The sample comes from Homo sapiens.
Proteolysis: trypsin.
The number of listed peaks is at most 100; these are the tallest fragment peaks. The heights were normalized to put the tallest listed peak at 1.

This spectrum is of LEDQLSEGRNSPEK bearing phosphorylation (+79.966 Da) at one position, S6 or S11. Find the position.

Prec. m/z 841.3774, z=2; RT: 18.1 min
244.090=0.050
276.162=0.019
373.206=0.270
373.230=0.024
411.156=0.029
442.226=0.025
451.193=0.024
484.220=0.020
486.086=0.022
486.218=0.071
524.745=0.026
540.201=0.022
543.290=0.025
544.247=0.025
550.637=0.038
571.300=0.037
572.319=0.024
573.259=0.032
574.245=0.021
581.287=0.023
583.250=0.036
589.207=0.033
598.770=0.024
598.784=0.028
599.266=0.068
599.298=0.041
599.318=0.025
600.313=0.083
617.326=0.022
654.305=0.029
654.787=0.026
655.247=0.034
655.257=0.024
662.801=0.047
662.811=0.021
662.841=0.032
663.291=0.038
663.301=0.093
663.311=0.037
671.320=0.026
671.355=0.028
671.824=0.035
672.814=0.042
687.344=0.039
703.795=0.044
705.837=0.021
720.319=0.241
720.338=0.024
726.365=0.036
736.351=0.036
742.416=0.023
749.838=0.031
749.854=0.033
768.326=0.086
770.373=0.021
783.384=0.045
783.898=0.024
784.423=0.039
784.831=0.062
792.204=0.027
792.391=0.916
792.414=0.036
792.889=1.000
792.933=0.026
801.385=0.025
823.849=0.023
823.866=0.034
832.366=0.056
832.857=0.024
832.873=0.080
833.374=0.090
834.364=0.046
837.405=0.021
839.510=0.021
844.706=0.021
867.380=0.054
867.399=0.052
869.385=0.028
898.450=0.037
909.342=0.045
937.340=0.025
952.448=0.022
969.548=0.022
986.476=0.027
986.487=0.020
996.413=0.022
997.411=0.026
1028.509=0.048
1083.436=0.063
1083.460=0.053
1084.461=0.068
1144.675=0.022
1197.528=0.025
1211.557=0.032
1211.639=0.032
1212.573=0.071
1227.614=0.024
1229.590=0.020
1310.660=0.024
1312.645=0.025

Result: site S11, LEDQLSEGRNS[Phospho]PEK. Looking at y4 at 540.201, y7 at 867.380 and b9 at 1028.509, the match is with S11, not with S6.

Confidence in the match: very high, 99%
Ion assignments:
  373.206 y3
  442.226 y4-H3PO4
  486.218 b4
  540.201 y4
  581.287 b5-H2O
  598.770 y10 2+
  599.298 b5
  662.801 y11 2+
  671.320 y12-H3PO4 2+
  671.824 y12-H3PO4 2+ isotope
  703.795 b12 2+
  720.319 y12 2+
  768.326 b13 2+
  784.831 y13 2+
  792.391 prec-H3PO4 2+
  792.889 prec-H3PO4 2+ isotope
  832.366 prec-H2O 2+
  832.857 prec-NH3 2+
  832.873 prec-H2O 2+ isotope
  833.374 prec-H2O 2+ 2nd isotope
  867.380 y7
  898.450 y8-H3PO4
  996.413 y8
  997.411 y8 isotope
  1028.509 b9
  1083.436 y9
  1211.557 b11-H3PO4